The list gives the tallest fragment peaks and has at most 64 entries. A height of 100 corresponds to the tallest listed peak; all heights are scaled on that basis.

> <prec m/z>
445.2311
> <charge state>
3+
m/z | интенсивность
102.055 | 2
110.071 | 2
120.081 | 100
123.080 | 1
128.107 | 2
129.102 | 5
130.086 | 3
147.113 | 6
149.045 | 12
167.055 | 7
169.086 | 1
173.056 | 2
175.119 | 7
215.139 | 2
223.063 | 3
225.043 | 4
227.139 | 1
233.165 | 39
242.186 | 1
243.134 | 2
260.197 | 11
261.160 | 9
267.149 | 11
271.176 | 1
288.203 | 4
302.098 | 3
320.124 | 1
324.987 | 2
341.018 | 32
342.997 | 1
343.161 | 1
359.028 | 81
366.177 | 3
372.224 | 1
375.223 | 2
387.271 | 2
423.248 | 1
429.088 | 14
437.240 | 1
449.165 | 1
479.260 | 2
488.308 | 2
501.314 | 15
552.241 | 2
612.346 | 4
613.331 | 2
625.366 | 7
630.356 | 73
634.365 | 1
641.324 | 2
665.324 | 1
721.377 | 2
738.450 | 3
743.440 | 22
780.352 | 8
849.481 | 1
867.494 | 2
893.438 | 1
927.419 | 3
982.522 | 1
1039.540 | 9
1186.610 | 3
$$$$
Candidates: {"FFGDEIHLDLK": "99%"}
Formula: C63H92N14O18
Mass error: +0.1 ppm
Bond coverage: 10 of 10
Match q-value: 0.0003
Measured neutral mass: 1332.671 Da
Fragment assignments:
147.113	y1
260.197	y2
375.223	y3
488.308	y4
625.366	y5
738.450	y6
867.494	y7
982.522	y8
1039.540	y9
1186.610	y10
129.102	y1-H2O
130.086	y1-NH3
242.186	y2-H2O
849.481	y7-H2O
267.149	a2
302.098	internal GDE
320.124	internal FGD
366.177	internal HLD
449.165	internal FGDE
479.260	internal IHLD
102.055	E immonium
110.071	H immonium
120.081	F immonium

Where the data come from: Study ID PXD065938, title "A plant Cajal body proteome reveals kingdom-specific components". In terms of species, the sample is from Nicotiana benthamiana. Proteolysis: trypsin. Charge deconvolution was applied to those fragments whose charge was readable.